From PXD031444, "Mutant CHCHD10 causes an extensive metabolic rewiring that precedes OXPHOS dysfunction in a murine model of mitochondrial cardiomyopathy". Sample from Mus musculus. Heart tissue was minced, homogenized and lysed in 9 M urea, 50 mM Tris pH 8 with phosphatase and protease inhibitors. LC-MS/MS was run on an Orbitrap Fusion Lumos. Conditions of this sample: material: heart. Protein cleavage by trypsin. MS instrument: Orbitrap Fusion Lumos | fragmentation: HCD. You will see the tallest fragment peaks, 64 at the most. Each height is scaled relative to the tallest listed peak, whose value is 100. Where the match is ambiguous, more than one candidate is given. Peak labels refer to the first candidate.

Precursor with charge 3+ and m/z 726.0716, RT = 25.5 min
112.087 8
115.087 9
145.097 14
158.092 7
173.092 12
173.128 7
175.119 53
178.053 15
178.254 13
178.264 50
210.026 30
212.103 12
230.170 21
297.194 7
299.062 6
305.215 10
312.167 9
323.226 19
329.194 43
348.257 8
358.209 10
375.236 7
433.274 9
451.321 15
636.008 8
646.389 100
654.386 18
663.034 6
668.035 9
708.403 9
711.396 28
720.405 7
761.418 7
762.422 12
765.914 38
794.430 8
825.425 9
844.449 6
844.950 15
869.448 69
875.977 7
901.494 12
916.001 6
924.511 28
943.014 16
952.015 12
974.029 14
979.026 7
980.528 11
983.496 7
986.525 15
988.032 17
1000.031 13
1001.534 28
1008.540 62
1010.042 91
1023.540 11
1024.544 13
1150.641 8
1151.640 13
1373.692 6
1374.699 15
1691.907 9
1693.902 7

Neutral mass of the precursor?
Neutral mass = 3 × (m/z − 1.00728) = 2175.193 Da.

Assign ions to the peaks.
175.119: y1 +R, 375.236: y3 +TV, 646.389: y6 +GTI, 761.418: y7 +D, 654.386: y9^2 +NK(tmtpro), 762.422: y11^2 +TD, 924.511: y14^2 +PNI, 173.092: b2 +TA, 329.194: b3 +R, 869.448: b8, 983.496: b9 +N, 708.403: b10^2 +K(tmtpro), 765.914: b11^2 +D, 794.430: b12^2 +G, 844.950: b13^2 +T, 901.494: b14^2 +I, 952.015: b15^2 +T, 158.092: y1-NH3, 358.209: y3-NH3, 916.001: y14-NH3^2, 312.167: b3-NH3, 943.014: b15-H2O^2, 145.097: a2, 212.103: PN internal, 112.087: immonium R-NH3, 305.215: cleaved tag

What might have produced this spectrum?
{"TARPNITDNK(tmtpro)DGTITVR": "99%"}

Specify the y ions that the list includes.
y1, y3, y6, y7, y9, y11 and y14.